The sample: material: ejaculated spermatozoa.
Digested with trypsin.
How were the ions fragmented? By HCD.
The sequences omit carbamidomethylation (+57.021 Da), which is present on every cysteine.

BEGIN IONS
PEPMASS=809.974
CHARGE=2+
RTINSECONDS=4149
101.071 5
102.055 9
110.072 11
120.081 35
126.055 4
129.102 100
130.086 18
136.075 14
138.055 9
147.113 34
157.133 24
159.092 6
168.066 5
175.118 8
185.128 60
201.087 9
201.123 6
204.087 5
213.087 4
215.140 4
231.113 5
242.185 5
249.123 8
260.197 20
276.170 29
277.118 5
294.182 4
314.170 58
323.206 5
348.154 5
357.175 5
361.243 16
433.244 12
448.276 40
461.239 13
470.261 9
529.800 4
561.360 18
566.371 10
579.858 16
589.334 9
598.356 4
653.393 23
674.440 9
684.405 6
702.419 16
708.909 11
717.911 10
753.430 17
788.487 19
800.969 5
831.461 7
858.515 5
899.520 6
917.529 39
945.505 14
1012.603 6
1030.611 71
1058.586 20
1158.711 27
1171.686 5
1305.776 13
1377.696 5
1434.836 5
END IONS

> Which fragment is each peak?
y1	147.113
y2	260.197
y3	361.243
y4	448.276
y5	561.360
y6	674.440
y7	788.487
y8	917.529
y9	1030.611
y10	1158.711
y10^2	579.858
y11	1305.776
y11^2	653.393
y12^2	717.911
y13^2	753.430
b2	185.128
b3	314.170
b4	461.239
b5	589.334
b6	702.419
b7	831.461
b8	945.505
b9	1058.586
b9^2	529.800
y1-H2O	129.102
y1-NH3	130.086
y2-H2O	242.185
y8-H2O	899.520
y9-H2O	1012.603
y12-H2O^2	708.909
b6-H2O	684.405
a2	157.133
a4	433.244
prec-H2O^2	800.969
AE internal	201.087
IS internal	201.123
TL internal	215.140
EF-CO internal	249.123
FK internal	276.170
EF internal	277.118
AEF internal	348.154
LEN internal	357.175
LENI internal	470.261
immonium E	102.055
immonium F	120.081

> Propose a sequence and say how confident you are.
{"LAEFKLENIISTLK": "near certain"}